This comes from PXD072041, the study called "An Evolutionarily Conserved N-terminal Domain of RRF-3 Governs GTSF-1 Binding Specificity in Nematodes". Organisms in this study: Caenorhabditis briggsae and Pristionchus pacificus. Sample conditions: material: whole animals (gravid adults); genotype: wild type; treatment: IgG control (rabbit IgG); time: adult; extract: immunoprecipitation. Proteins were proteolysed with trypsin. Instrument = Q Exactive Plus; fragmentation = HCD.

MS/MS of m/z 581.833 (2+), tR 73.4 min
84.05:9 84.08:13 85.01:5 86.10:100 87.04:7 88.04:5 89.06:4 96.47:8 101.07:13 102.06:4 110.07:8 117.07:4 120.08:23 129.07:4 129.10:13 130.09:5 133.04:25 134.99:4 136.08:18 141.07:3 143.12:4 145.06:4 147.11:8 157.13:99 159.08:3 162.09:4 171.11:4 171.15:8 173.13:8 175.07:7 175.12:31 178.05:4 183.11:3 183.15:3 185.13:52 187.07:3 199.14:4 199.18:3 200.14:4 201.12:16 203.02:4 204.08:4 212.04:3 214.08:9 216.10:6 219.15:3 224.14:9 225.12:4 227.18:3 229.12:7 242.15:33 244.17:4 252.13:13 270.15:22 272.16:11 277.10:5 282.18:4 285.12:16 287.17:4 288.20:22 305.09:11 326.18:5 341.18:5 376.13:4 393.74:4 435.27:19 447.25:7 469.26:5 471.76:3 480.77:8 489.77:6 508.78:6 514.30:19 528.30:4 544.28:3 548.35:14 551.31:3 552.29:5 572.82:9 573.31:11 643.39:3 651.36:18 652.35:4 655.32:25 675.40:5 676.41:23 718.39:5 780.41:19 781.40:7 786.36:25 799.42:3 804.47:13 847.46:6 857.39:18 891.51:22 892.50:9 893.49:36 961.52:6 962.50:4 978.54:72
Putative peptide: ALSSQQLFLR
ID confidence: high
Molecular formula: C52H87N15O15
Monoisotopic mass: 1161.6506 Da
Explained intensity: 52%
Bond coverage: 8 of 9
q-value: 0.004
Protein match: Cle-1 (WBGene00096046, A0A2A6CIR4)
Protein positions: 563-572
Organism: Pristionchus pacificus
Measured neutral mass: 1161.651 Da
Peptide ends: one end was not made by the enzyme
Annotation: 84.05 is Imm-Q-NH3 | 86.10 is Imm-L/I | 101.07 is Imm-Q | 120.08 is Imm-F | 157.13 is a(2) | 173.13 is int(LS-CO) | 175.07 is int(SS) | 175.12 is y(1) | 183.11 is int(LS-H2O) | 185.13 is b(2) | 201.12 is int(LS) | 216.10 is int(SQ) | 242.15 is int(QL) | 244.17 is a(3) | 272.16 is b(3) | 288.20 is y(2) | 341.18 is b(4)-H2O | 435.27 is y(3) | 480.77 is y(8)-H2O++ | 489.77 is y(8)++ | 548.35 is y(4) | 572.82 is precursor-H2O++ | 676.41 is y(5) | 804.47 is y(6) | 891.51 is y(7) | 961.52 is y(8)-NH3 | 978.54 is y(8)